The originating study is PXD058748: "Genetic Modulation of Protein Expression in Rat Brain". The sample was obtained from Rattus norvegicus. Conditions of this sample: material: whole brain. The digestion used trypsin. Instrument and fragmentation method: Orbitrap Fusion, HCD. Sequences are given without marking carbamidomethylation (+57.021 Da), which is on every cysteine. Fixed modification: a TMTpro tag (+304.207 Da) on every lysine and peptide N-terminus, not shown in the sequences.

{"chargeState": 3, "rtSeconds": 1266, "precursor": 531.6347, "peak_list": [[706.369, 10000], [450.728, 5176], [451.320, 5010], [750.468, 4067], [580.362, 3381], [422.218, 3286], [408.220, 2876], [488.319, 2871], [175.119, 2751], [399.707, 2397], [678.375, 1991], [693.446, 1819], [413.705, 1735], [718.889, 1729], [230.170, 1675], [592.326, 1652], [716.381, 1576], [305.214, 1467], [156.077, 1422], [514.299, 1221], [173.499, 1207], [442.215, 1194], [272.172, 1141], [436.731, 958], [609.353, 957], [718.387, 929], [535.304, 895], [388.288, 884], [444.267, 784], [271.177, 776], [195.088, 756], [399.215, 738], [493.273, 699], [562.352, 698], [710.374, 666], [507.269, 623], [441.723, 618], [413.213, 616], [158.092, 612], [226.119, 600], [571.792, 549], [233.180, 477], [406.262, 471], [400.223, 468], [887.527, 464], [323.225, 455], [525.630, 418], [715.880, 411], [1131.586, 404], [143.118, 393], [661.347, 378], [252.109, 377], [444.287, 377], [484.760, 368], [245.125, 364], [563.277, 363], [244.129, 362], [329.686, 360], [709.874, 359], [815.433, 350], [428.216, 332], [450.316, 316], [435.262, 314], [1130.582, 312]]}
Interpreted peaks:
451.32 y1 +K
580.36 y2 +E
693.45 y3 +L
750.47 y4 +G
887.53 y5 +H
444.27 y5 2+
406.26 b1 +T
535.30 b2 +E
592.33 b3 +G
706.37 b4 +N
422.22 b5 2+ +H
450.73 b6 2+ +G
507.27 b7 2+ +L
571.79 b8 2+ +E
562.35 y2-H2O
435.26 y5-H2O 2+
413.21 b5-H2O 2+
413.71 b5-NH3 2+
441.72 b6-H2O 2+
442.22 b6-NH3 2+
563.28 b8-NH3 2+
678.38 a4
525.63 prec-H2O 3+
195.09 internal HG
252.11 internal NH
305.21 whole tag
Shortlist:
1) TEGNHGLEK (confidence 99%)
Mods: only the fixed ones
Share of listed intensity explained: 58%
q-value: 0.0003
Protein match: HECT-type E3 ubiquitin transferase (Hecw1, A6K9C4)
Species: Rattus norvegicus